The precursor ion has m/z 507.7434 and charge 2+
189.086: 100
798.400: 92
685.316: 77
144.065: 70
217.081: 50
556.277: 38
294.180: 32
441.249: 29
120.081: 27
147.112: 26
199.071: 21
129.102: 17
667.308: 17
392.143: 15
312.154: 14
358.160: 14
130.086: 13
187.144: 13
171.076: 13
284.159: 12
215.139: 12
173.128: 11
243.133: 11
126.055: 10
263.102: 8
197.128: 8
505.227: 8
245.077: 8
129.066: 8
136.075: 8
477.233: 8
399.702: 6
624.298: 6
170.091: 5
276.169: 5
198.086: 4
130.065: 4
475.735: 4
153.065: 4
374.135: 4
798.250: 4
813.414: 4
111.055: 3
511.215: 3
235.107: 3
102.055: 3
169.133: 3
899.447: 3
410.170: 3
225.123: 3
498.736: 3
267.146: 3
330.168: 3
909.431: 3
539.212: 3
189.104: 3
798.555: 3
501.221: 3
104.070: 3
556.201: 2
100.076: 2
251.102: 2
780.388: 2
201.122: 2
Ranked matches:
#1 DTLEDFFK	very high, 99%
Molecular formula: C47H67N9O16; Error: +1.6 ppm; Matched intensity: 77%; Backbone bonds with an ion: 7 of 7; Measured neutral mass: 1013.472 Da
Fragment annotation:
| m/z | ion |
|---|---|
| 102.055 | immonium E |
| 120.081 | immonium F |
| 129.102 | y1-18 |
| 130.086 | y1-17 |
| 147.112 | y1 |
| 187.144 | internal TL-28 |
| 189.086 | a2 |
| 197.128 | internal TL-18 |
| 199.071 | b2-18 |
| 215.139 | internal TL |
| 217.081 | b2 |
| 225.123 | internal LE-18 |
| 235.107 | internal DF-28 |
| 243.133 | internal LE |
| 245.077 | internal ED |
| 263.102 | internal DF |
| 276.169 | y2-18 |
| 294.180 | y2 |
| 312.154 | b3-18 |
| 330.168 | b3 |
| 358.160 | internal LED |
| 374.135 | internal EDF-18 |
| 392.143 | internal EDF |
| 399.702 | y6(2+) |
| 410.170 | internal DFF |
| 441.249 | y3 |
| 498.736 | precursor-18(2+) |
| 505.227 | internal LEDF |
| 539.212 | internal EDFF |
| 556.277 | y4 |
| 667.308 | y5-18 |
| 685.316 | y5 |
| 780.388 | y6-18 |
| 798.400 | y6 |
| 899.447 | y7 |

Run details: The sample is from Marchantia polymorpha. Conditions of this sample: run type: fraction series; material: thallus with rhizoids; pooled conditions: Tak-1, Tak-2, Mpfer-1, Mpmri-1; extract: strong cation exchange fractionation; fraction: SCX fraction 6. Protease: trypsin. The peptide ions were fragmented by HCD; the mass spectrometer was Q Exactive Plus.